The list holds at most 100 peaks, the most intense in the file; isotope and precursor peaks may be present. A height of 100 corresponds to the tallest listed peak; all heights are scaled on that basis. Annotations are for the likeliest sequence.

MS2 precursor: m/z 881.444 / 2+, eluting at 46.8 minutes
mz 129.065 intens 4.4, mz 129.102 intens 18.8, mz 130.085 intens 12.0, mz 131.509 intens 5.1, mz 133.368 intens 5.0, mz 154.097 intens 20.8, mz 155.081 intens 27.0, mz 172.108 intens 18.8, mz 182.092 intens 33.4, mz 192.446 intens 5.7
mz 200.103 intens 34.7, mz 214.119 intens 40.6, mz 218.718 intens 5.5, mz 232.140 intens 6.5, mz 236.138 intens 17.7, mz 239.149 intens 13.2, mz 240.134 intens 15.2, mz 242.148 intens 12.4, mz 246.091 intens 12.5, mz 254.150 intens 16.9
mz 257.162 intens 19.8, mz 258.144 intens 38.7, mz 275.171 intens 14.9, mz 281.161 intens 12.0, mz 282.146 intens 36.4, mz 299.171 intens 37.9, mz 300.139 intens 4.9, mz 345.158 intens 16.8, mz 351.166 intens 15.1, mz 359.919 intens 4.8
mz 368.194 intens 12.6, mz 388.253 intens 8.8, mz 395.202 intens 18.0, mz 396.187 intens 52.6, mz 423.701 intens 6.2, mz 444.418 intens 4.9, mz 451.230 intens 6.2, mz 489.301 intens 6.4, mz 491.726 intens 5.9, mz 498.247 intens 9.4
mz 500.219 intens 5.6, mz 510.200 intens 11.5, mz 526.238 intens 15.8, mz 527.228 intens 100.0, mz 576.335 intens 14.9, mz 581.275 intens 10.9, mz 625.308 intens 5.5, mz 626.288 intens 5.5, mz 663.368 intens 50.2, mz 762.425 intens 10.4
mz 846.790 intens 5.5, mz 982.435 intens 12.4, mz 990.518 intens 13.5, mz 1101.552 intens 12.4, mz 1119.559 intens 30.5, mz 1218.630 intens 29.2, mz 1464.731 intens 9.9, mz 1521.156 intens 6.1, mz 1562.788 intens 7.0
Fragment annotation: 129.102 = y1-H2O, 130.085 = y1-NH3, 172.108 = a2, 182.092 = b2-H2O, 200.103 = b2, 214.119 = int(VN), 242.148 = int(IQ), 246.091 = int(NM), 257.162 = y2-H2O, 258.144 = y2-NH3, 275.171 = y2, 281.161 = b3-H2O, 282.146 = b3-NH3, 299.171 = b3, 345.158 = int(VNM), 388.253 = y3, 395.202 = b4-H2O, 396.187 = b4-NH3, 489.301 = y4, 526.238 = b5-H2O, 527.228 = b5-NH3, 576.335 = y5, 625.308 = b6-H2O, 626.288 = b6-NH3, 663.368 = y6, 762.425 = y7, 982.435 = b9-H2O, 990.518 = y9, 1101.552 = y10-H2O, 1119.559 = y10, 1218.630 = y11, 1562.788 = y14
Top hit: QAVNMVENNVSSTIQK
Estimated probability: 99%
Other candidates: n/a
Elemental formula: C72H124N22O27S; Calculated mass: 1760.8727 Da; Bond coverage: 11 of 15; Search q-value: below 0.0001; Protein: Phosphate acyltransferase (plsX, A0A0B6AN80)

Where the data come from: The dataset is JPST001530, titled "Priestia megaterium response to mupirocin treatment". This sample is of Priestia megaterium NBRC 15308 = ATCC 14581 origin. Enzyme: trypsin. Spectra from Q Exactive.